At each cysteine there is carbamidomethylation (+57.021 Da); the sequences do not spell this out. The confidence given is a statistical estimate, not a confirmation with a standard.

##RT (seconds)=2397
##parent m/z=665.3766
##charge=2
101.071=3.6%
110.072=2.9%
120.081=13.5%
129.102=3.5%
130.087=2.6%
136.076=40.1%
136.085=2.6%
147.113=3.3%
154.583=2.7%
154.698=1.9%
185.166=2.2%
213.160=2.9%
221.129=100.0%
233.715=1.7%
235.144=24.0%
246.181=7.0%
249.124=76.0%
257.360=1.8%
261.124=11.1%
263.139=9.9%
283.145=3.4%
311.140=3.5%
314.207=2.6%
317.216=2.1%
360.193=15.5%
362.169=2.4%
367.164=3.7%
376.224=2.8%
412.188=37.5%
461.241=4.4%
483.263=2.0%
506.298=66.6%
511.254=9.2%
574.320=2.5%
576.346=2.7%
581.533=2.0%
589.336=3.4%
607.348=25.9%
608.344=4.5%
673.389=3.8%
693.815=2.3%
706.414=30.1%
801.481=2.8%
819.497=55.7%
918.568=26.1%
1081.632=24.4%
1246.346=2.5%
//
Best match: TFYVIVTPYVK
Match confidence: high
Precursor error: +0.5 ppm
Intensity explained: 93%
Bond coverage: 8 of 10
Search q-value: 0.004
Cleavage: one end was not made by the enzyme
Residues whose order the peaks leave open: T1-F2, P8-Y9
Fragment assignments: F immonium 120.081, y1-H2O+ 129.102, y1-NH3+ 130.087, Y immonium 136.076, y1+ 147.113, int. VI-CO 185.166, int. VI 213.160, a2+ 221.129, int. YV-CO 235.144, y2+ 246.181, b2+ 249.124, int. PY 261.124, int. YV 263.139, int. FY-CO 283.145, int. FY 311.140, int. IVT 314.207, int. PYV 360.193, int. TPY 362.169, int. YVI 376.224, b3+ 412.188, int. VTPY 461.241, a4+ 483.263, y4+ 506.298, b4+ 511.254, y5-H2O+ 589.336, y5+ 607.348, y6+ 706.414, y7-H2O+ 801.481, y7+ 819.497, y8+ 918.568, y9+ 1081.632

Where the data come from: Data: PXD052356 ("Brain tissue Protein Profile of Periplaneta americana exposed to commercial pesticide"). The sample analysed here came from Periplaneta americana. Proteome of brain tissue from American cockroaches killed by exposure to a commercial pesticide (Laxman Rekha) was profiled to identify proteins expressed under pesticide stress. A single pooled brain lysate from treated insects was analysed. Brain lysate in urea/thiourea buffer, TCEP/DTT reduction, trypsin digestion, desalting; EASY-nLC 1200 with PepMap C18 50 cm column, 60 min gradient; Q Exactive Plus Orbitrap, m/z 350-2000. Recorded for this sample: material: brain tissue; treatment: commercial pesticide (Laxman Rekha). The peptides come from proteins digested with trypsin. Fragmented by HCD.